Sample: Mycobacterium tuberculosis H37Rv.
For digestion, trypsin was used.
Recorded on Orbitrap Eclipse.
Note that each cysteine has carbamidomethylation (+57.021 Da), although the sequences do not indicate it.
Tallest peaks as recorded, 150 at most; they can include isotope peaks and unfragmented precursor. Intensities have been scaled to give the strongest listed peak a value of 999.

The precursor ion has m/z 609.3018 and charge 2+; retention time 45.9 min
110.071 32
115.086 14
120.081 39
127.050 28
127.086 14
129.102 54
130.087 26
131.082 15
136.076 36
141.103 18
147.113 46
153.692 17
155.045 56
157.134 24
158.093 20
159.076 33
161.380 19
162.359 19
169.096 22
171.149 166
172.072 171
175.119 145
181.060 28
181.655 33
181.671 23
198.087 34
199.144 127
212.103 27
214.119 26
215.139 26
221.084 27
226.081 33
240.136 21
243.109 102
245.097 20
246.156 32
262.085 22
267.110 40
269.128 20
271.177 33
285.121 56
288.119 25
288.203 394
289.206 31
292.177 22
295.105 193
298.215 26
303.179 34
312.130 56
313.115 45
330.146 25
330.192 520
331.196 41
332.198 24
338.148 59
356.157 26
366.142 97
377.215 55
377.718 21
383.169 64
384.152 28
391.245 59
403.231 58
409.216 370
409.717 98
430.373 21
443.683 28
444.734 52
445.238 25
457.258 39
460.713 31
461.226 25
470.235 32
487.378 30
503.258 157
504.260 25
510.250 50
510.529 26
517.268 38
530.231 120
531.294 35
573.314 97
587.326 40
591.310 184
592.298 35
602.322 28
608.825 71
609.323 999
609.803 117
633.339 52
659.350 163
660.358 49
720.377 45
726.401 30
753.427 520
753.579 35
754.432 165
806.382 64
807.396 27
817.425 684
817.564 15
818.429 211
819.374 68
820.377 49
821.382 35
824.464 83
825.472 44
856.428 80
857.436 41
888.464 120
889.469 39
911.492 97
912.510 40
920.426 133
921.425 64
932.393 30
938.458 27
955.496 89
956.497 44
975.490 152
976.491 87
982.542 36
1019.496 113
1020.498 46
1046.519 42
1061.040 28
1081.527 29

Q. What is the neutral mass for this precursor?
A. In daltons, 1216.589, from (m/z − 1.00728) × 2.

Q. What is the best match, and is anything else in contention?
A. GNASAPM[Oxidation]AVDIR
Est. probability: 99%
Other possibilities: none in contention

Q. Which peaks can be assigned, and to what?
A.
- 817.43: y7
- 753.43: y7-CH4SO
- 288.20: y2
- 409.22: y7++
- 818.43: y7 isotope
- 172.07: b2
- 754.43: y7-CH4SO isotope
- 975.49: y9
- 175.12: y1
- 888.46: y8
- 530.23: int(PM[Oxidation]AVD)
- 243.11: b3
- 409.72: y7++ isotope
- 911.49: y9-CH4SO
- 976.49: y9 isotope
- 824.46: y8-CH4SO
- 383.17: b5-H2O
- 403.23: y3
- 312.13: b4-H2O
- 155.05: b2-NH3
- 377.22: y7-CH4SO++
- 444.73: y8++
- 720.38: y6
- 313.12: b4-NH3
- 825.47: y8-CH4SO isotope
- 889.47: y8 isotope
- 271.18: y2-NH3
- 226.08: b3-NH3
- 289.21: y2 isotope
- 384.15: b5-NH3
- 445.24: y8++ isotope
- 377.72: y7-CH4SO++ isotope
- 158.09: y1-NH3
Further peaks fit a co-eluting peptide: VVVNM[Oxidation]GVGEAAR/2 at m/z 609.32, with b2 199.14, y2 246.16, b3 298.22, y5 503.26, y7 659.35, y8 806.38, y9 920.43, y10 1019.50